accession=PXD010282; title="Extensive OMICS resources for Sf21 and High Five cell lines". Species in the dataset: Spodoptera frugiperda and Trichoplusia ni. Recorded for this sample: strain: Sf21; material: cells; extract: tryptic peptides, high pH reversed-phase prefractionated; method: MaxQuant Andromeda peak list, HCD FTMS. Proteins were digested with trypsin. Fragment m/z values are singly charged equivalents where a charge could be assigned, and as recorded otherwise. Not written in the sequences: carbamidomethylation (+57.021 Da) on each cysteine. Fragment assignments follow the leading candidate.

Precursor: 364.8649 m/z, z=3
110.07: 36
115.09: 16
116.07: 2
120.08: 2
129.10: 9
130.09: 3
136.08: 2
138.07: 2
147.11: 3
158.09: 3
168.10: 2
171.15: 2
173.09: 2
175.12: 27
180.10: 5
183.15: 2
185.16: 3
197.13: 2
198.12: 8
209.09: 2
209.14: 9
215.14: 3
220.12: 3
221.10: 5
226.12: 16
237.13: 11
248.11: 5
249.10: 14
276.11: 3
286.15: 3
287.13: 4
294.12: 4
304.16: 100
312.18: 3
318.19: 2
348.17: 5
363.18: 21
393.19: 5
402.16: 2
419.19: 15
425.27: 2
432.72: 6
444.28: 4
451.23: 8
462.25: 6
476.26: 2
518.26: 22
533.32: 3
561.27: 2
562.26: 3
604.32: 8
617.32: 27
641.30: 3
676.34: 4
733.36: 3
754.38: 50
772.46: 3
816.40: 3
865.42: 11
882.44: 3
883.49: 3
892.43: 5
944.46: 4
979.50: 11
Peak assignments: 304.16: y2+ | 754.38: y6+ | 110.07: H immonium | 175.12: y1+ | 617.32: y5+ | 518.26: y4+ | 363.18: int PQH | 226.12: int PQ | 419.19: y3+ | 865.42: y7-NH3+ | 979.50: y8+ | 237.13: int HV | 209.14: int HV-CO | 451.23: int HVVD | 198.12: int PQ-CO | 432.72: y7-H2O++ | 462.25: int PQHV | 676.34: int PQHVVD | 287.13: y2-NH3+ | 158.09: y1-NH3+ | 882.44: y7+ | 286.15: y2-H2O+ | 183.15: a2+ | 476.26: b4+ | 402.16: y3-NH3+
Peptide matches:
1. LPQHVVDER: firm
PTMs: none; Elemental formula: C47H77N15O15; Calculated mass: 1091.5724 Da; Error: +0.5 ppm; Matched intensity: 72%; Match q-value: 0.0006; Species: Spodoptera frugiperda